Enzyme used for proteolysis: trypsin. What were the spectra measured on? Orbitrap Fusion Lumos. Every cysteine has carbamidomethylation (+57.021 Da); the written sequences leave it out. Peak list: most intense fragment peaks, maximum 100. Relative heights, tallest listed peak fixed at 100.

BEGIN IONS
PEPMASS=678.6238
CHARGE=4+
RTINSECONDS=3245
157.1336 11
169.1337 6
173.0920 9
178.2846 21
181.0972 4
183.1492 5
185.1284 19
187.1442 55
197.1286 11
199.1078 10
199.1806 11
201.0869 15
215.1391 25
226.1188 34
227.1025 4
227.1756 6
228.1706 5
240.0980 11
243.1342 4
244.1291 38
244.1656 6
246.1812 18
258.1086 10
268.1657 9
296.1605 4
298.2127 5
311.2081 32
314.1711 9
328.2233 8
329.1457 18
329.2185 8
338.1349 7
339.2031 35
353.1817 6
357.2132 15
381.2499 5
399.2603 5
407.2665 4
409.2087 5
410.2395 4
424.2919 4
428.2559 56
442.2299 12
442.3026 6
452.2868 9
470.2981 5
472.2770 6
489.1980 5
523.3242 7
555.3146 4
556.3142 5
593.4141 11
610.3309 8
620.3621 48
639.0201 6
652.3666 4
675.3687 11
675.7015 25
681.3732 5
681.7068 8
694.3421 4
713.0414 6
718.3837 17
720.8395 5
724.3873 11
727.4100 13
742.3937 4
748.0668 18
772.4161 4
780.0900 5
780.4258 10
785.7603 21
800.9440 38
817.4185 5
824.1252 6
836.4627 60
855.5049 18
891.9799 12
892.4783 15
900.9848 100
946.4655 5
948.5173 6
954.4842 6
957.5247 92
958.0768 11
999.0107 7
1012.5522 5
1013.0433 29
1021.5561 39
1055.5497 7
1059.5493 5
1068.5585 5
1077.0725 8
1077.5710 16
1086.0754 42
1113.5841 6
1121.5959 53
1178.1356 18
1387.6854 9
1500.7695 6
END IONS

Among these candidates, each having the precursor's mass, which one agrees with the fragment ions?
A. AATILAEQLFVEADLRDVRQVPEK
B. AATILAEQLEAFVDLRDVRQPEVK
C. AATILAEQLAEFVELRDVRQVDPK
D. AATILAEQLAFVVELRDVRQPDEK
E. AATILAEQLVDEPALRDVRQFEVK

Answer: B

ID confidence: 0.99
Peaks accounted for: 157.13 -> int. LA-CO, 173.09 -> int. AT, 185.13 -> int. LA, 187.14 -> int. TI-CO, 197.13 -> int. TI-H2O, 199.11 -> int. PE-CO, 199.18 -> int. IL-CO, 201.09 -> int. AE, 215.14 -> int. TI, 226.12 -> b3-H2O, 227.10 -> int. PE, 227.18 -> int. IL, 228.17 -> y2-H2O, 240.10 -> int. EQ-H2O, 243.13 -> int. LE, 244.13 -> b3, 246.18 -> y2, 258.11 -> int. EQ, 296.16 -> int. LAE-H2O, 298.21 -> int. ILA, 314.17 -> int. LAE, 328.22 -> int. TIL, 329.15 -> int. AEQ, 329.22 -> a4, 339.20 -> b4-H2O, 357.21 -> b4, 399.26 -> int. ATIL, 428.26 -> y7++, 442.23 -> int. LAEQ, 442.30 -> a5, 452.29 -> b5-H2O, 470.30 -> b5, 472.28 -> y4, 523.32 -> b6-H2O, 620.36 -> y10++, 652.37 -> b7-H2O, 681.37 -> y17+++, 681.71 -> y17+++ M+1, 724.39 -> y18+++, 727.41 -> y12++, 748.07 -> y19+++, 780.43 -> b8-H2O, 785.76 -> y20+++, 800.94 -> y13++, 836.46 -> y14++, 855.50 -> y7, 891.98 -> y15-H2O++, 892.48 -> y15-NH3++, 900.98 -> y15++, 948.52 -> y16-H2O++, 957.52 -> y16++, 1012.55 -> y17-H2O++, 1013.04 -> y17-NH3++, 1021.56 -> y17++, 1077.07 -> y18-H2O++, 1077.57 -> y18-NH3++, 1086.08 -> y18++, 1121.60 -> y19++, 1178.14 -> y20++